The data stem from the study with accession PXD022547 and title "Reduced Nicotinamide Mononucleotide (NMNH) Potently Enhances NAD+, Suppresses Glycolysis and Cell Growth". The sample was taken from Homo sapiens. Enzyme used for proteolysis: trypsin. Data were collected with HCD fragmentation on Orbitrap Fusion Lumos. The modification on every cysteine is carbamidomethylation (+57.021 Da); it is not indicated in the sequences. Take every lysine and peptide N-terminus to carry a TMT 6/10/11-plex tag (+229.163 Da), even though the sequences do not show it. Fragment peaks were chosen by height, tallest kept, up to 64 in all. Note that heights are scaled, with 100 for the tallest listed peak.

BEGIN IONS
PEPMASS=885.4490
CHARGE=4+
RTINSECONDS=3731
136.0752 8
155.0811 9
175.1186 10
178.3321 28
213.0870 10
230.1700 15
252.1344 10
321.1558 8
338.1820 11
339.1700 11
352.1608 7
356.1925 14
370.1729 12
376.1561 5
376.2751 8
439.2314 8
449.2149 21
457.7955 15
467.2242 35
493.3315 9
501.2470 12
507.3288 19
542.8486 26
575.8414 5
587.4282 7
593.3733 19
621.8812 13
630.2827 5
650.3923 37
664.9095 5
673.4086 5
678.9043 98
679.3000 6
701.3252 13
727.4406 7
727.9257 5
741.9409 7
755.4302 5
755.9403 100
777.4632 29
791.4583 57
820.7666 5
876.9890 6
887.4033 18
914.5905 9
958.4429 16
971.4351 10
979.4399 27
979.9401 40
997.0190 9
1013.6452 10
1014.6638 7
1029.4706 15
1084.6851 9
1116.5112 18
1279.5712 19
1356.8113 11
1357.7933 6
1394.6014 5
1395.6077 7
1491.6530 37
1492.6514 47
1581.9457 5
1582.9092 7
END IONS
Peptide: KQAQVATGGGPGAPPGSQPDYSAAWAEYYR [secure]
Modifications: only the fixed ones; Chemical formula: C153[13C]8H238N40[15N]2O48; Theoretical neutral mass: 3537.7683 Da; Share of listed intensity explained: 78%; Bond coverage: 22 of 29; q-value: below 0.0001; Source protein: Far upstream element-binding protein 2 (KHSRP, Q92945); Taxon: Homo sapiens; Measured neutral mass: 3537.767 Da
Peaks accounted for:
175.1186: y1
338.1820: y2
501.2470: y3
630.2827: y4
701.3252: y5
887.4033: y6
958.4429: y7
1029.4706: y8
1116.5112: y9
1279.5712: y10
1394.6014: y11
1491.6530: y12
979.4399: y17++
587.4282: b1
914.5905: b4
457.7955: b4++
1013.6452: b5
507.3288: b5++
1084.6851: b6
542.8486: b6++
593.3733: b7++
621.8812: b8++
650.3923: b9++
1356.8113: b10
678.9043: b10++
755.9403: b12++
791.4583: b13++
321.1558: y2-NH3
155.0811: internal GP
213.0870: internal PD
252.1344: internal PPG
370.1729: internal PGSQ
467.2242: internal PPGSQ
136.0752: Y immonium
230.1700: intact tag
979.9401: y17++ 13C
1395.6077: y11 13C
1492.6514: y12 13C